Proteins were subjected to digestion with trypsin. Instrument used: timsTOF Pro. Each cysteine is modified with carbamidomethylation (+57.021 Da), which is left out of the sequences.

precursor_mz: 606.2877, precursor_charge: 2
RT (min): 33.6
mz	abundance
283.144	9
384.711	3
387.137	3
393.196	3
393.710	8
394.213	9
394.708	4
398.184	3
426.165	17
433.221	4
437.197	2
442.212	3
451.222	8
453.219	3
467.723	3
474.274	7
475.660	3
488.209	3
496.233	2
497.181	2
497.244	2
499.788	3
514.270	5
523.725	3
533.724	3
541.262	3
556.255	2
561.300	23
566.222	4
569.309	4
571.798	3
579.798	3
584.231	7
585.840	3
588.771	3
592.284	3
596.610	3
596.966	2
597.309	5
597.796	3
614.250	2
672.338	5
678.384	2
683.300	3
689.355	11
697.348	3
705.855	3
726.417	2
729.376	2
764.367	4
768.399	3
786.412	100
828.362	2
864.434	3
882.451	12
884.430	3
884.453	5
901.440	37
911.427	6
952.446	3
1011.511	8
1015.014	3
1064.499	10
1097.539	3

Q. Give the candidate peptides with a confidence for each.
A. FYDPQSGQ[Deamidated]IR, 95%

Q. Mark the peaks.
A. 474.274 -> y4, 561.300 -> y5, 689.355 -> y6, 786.412 -> y7, 393.710 -> y7^2, 901.440 -> y8, 451.222 -> y8^2, 1064.499 -> y9, 426.165 -> b3, 672.338 -> y6-NH3, 768.399 -> y7-H2O, 442.212 -> y8-H2O^2, 283.144 -> a2

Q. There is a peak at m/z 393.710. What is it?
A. The annotation at m/z 393.710 is y7^2, which stands for the last 7 residues (PQSGQIR), charge 2+.

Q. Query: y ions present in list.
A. y4, y5, y6, y7, y8 and y9.